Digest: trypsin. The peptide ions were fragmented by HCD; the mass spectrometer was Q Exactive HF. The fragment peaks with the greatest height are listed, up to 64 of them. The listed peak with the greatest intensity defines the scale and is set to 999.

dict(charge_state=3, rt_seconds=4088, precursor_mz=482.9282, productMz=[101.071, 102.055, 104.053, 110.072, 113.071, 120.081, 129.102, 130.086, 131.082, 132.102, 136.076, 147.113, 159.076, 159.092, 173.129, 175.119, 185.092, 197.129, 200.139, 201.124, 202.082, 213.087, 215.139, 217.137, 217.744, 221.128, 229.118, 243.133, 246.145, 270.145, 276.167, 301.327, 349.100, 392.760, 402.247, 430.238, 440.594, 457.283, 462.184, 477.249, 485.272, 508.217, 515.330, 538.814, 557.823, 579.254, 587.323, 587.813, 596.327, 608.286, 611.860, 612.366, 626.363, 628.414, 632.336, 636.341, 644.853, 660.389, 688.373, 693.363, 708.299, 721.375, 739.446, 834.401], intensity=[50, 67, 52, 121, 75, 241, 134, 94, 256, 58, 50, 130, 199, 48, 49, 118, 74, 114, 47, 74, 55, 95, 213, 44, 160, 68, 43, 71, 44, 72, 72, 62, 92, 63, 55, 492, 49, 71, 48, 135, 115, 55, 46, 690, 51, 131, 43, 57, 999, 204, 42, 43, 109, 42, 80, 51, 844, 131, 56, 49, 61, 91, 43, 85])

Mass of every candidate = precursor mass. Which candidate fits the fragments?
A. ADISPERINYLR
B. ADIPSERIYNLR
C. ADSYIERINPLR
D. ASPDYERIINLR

ASPDYERIINLR, listed as D. Ion matches (b and y): 2 for A, 3 for B, 2 for C and 11 for D.

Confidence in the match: confident
Marked peaks: 102.055 (immonium E); 131.082 (a2); 136.076 (immonium Y); 159.076 (b2); 175.119 (y1); 185.092 (int SP); 213.087 (int PD); 392.760 (y6^2+); 402.247 (y3); 430.238 (y10^3+); 457.283 (y7^2+); 477.249 (parent-17^3+); 515.330 (y4); 538.814 (y8^2+); 587.323 (y9-18^2+); 587.813 (y9-17^2+); 596.327 (y9^2+); 628.414 (y5); 636.341 (y10-17^2+); 644.853 (y10^2+); 688.373 (y11^2+)